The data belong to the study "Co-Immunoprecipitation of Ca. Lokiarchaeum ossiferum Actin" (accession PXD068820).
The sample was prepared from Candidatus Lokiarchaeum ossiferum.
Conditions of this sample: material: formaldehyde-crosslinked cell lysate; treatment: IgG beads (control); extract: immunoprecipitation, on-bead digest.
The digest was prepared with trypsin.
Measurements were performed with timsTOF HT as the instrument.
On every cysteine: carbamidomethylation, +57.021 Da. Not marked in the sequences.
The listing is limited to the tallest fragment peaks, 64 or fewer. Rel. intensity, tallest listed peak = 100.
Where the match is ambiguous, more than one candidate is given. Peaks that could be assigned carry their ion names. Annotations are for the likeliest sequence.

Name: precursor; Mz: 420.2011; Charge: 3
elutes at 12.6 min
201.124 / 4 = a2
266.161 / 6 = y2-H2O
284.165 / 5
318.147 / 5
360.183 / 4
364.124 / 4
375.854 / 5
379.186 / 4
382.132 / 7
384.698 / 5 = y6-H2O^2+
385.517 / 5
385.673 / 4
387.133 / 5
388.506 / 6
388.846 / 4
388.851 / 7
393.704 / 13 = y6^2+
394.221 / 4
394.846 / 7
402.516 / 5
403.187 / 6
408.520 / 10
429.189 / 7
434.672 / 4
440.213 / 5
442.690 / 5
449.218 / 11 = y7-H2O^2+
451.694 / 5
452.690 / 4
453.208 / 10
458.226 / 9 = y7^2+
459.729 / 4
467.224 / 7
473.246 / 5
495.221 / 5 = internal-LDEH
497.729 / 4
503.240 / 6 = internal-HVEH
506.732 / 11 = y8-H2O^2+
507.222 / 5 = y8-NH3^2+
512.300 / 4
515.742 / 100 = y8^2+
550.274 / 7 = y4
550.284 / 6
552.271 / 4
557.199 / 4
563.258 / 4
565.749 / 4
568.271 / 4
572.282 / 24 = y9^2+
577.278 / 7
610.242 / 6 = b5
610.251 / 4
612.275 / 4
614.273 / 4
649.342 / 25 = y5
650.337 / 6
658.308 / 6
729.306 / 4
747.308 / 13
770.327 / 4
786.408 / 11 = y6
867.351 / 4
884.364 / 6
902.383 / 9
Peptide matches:
  DLDEHVEHHK (prob. 0.99)
Mass error: +6.1 ppm
Intensity explained: 49%
Bond coverage: 6 of 9
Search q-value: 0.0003
Protein match: Transcription regulator TrmB N-terminal domain-containing protein (NEF87_001274, A0ABY6HQY6)
Protein positions: 375-384
Precursor neutral mass: 1257.581 Da
Order not shown by the fragments: E7-K10